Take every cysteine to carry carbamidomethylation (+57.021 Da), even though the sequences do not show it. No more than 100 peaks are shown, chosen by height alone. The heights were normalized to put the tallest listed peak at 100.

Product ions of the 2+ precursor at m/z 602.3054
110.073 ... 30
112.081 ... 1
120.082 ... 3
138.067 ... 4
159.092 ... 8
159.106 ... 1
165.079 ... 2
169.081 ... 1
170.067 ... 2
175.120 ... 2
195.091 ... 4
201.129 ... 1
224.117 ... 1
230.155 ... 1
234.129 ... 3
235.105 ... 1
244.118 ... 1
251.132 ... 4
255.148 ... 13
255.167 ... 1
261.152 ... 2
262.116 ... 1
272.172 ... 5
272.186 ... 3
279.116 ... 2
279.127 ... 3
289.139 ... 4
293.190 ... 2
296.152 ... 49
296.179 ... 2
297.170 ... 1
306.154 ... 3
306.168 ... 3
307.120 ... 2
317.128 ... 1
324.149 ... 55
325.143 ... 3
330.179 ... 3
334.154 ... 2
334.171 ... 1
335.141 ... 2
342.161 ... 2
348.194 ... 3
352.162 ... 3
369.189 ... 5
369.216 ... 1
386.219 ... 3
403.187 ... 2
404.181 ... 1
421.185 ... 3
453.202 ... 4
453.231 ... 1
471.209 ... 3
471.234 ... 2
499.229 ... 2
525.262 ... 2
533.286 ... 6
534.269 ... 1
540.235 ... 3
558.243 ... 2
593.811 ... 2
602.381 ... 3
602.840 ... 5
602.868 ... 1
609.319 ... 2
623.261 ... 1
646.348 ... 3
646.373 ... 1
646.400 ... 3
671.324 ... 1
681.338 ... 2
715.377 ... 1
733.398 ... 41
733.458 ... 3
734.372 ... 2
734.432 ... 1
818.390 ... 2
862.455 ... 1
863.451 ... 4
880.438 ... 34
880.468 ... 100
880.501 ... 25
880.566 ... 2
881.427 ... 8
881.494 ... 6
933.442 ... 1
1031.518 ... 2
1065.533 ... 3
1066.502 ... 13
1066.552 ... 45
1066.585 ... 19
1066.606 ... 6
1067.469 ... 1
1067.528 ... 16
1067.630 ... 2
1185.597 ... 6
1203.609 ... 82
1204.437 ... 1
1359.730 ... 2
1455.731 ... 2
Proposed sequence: HWFSLFNPR
Confidence: 99%
Precursor error: -1.9 ppm
Bond coverage: 8 of 8
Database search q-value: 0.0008
Observed mass: 1202.596 Da
Assignments: 175.120 y1, 272.172 y2, 386.219 y3, 533.286 y4, 646.373 y5, 733.398 y6, 880.468 y7, 1066.552 y8, 324.149 b2, 471.209 b3, 558.243 b4, 671.324 b5, 818.390 b6, 255.148 y2-NH3, 369.189 y3-NH3, 715.377 y6-H2O, 862.455 y7-H2O, 863.451 y7-NH3, 525.262 y8-NH3 2+, 453.202 b3-H2O, 540.235 b4-H2O, 296.152 a2, 1203.609 prec, 262.116 int(FN), 330.179 int(FSL-H2O), 334.154 int(WF), 348.194 int(FSL), 421.185 int(WFS), 534.269 int(WFSL), 110.073 Imm-H, 120.082 Imm-F, 159.092 Imm-W

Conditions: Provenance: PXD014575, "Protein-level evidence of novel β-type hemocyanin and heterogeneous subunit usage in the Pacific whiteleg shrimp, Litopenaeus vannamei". The sample originates from Penaeus vannamei. Digestion was done with trypsin. Measurements were performed with TripleTOF 5600 as the instrument.